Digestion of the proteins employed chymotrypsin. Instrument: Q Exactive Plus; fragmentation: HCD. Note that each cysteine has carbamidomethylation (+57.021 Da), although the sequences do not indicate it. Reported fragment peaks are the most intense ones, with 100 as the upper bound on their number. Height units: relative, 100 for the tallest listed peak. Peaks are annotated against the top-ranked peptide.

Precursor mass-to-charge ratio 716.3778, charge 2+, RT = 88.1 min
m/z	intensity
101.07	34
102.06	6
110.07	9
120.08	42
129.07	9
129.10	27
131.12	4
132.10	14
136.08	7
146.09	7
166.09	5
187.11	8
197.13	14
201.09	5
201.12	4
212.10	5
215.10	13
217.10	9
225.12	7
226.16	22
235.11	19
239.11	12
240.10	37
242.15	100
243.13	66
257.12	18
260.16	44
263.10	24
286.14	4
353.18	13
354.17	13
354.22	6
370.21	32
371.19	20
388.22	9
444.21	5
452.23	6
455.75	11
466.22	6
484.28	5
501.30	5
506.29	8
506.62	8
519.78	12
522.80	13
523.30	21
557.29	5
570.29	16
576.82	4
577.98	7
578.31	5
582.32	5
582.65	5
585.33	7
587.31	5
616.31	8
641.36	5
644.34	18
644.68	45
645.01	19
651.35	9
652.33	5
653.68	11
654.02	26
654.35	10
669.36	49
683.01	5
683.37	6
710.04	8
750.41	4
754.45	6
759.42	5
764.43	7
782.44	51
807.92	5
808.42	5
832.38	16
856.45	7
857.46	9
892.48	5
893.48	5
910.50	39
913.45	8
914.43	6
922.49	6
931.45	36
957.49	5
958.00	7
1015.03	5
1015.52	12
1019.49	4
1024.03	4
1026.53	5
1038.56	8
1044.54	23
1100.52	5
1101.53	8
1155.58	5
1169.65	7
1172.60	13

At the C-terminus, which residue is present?
Leucine or isoleucine, i.e. L/I.

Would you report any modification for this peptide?
Nope.

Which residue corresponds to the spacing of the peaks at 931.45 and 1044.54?
The distance between the peaks is 113.09, which fits the residue mass of leucine or isoleucine (L/I), 113.08.

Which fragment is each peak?
132.10 y1, 260.16 y2, 388.22 y3, 501.30 y4, 1169.65 y10, 585.33 y10++, 263.10 b2, 616.31 b5, 832.38 b7, 931.45 b8, 1044.54 b9, 1172.60 b10, 242.15 y2-H2O, 243.13 y2-NH3, 370.21 y3-H2O, 371.19 y3-NH3, 484.28 y4-NH3, 576.82 y10-NH3++, 913.45 b8-H2O, 914.43 b8-NH3, 1026.53 b9-H2O, 235.11 a2, 354.22 internal-PKQ, 444.21 internal-QTDV, 570.29 internal-PKQTD, 669.36 internal-PKQTDV, 101.07 Imm-Q, 120.08 Imm-F

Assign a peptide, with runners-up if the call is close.
FDPKQTDVLQQL
Probability: 0.99

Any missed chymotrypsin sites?
2, after F1 and L9.

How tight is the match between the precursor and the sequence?
The error is +0.4 ppm relative to the theoretical m/z of 716.3775.

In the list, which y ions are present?
y1, y2, y3, y4 and y10.

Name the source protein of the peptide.
Cytoplasmic dynein 1 heavy chain 1 (DYNC1H1, Q14204), residues 1846 to 1857.